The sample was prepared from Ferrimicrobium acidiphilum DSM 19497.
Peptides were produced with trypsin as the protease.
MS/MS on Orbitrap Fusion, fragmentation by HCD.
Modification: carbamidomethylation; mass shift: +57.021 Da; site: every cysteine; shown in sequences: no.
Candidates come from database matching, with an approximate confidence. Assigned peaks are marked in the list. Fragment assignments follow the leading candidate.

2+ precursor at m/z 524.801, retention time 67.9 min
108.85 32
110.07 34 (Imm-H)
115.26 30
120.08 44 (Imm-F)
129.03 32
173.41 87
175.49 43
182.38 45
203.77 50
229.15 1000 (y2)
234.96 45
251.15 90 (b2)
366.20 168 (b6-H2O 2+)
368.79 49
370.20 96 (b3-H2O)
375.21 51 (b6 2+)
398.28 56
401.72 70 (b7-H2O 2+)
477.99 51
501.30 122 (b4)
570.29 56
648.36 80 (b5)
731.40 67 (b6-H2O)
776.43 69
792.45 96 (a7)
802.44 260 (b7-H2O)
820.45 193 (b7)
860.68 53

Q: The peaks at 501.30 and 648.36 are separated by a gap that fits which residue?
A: It works out to 147.06, which fits phenylalanine (F) (residue mass 147.07).

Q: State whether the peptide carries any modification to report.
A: None.

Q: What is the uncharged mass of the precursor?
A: With 1.00728 as the proton mass, (m/z − 1.00728) × 2 = 1047.587 Da.

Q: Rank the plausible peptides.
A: HLHIFTAPL, firm